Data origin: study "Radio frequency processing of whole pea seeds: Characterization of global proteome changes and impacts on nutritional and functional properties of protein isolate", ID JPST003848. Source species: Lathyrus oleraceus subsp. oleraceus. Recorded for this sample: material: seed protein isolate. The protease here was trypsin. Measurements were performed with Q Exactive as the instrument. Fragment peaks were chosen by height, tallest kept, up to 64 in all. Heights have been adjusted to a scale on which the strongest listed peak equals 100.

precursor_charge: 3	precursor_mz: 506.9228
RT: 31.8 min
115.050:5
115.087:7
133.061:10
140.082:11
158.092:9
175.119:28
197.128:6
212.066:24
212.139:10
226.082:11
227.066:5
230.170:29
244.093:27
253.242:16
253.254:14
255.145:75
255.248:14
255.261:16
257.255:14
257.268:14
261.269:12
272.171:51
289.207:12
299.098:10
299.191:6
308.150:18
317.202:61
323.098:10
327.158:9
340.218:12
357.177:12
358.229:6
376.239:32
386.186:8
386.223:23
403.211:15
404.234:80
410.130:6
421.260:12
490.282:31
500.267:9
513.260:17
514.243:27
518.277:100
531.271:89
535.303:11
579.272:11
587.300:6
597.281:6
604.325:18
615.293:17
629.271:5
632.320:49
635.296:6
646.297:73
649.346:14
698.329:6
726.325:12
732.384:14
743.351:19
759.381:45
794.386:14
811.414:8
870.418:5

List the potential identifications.
[TMT6plex]-SSNNQLDQMPR, 0.99

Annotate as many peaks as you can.
y1-NH3: 158.092
y1: 175.119
whole tag: 230.170
int(DQ): 244.093
y2-NH3: 255.145
y2: 272.171
a1: 289.207
b1: 317.202
int(QLD): 357.177
a2: 376.239
y3-NH3: 386.186
b2-H2O: 386.223
y3: 403.211
b2: 404.234
a3: 490.282
b3-H2O: 500.267
y4-H2O: 513.260
y4-NH3: 514.243
b3: 518.277
y4: 531.271
a4: 604.325
b4-NH3: 615.293
y5-NH3: 629.271
b4: 632.320
y5: 646.297
b5-NH3: 743.351
y6: 759.381
y7-NH3: 870.418

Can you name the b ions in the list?
b1, b2, b3 and b4.

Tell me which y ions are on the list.
y1, y2, y3, y4, y5 and y6.

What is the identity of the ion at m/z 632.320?
What appears at m/z 632.320 is b4, namely the first 4 residues (SSNN), charge 1+.